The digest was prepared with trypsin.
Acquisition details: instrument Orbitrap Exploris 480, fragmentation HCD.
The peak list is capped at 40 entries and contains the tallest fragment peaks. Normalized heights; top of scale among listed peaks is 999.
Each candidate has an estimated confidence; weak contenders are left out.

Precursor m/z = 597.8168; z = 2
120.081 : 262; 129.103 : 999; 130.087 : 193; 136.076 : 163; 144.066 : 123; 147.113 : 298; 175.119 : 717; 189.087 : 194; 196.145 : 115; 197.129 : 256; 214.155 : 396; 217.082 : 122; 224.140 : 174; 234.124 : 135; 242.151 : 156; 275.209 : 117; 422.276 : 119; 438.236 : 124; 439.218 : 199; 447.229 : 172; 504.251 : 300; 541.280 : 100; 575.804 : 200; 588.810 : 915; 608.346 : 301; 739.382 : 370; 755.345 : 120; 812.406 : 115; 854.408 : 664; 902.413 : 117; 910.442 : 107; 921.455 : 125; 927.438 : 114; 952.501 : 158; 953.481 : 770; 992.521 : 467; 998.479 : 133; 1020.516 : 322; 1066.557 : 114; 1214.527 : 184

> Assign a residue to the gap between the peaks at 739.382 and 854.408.
A difference of 115.026 is observed; it matches aspartate (D), residue mass 115.027.

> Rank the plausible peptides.
QLVDMGEFKK (99%)

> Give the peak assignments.
F immonium 120.081
y1-H2O 129.103
y1-NH3 130.087
y1 147.113
a2 214.155
b2-H2O 224.140
b2 242.151
y2 275.209
y3 422.276
b4-H2O 438.236
b4-NH3 439.218
precursor-H2O++ 588.810
y5 608.346
y6 739.382
b7-H2O 755.345
y7 854.408
b8-H2O 902.413
y8 953.481
y9 1066.557

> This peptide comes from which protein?
Probable tRNA pseudouridine synthase D 2 (truD2, Q6LZL0, Methanococcus maripaludis), residues 218 to 227.

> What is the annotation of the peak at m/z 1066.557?
Peak m/z 1066.557 -> y9: the last 9 residues (LVDMGEFKK), charge 1+.

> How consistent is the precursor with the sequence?
Calc. m/z 597.8130, error +6.4 ppm.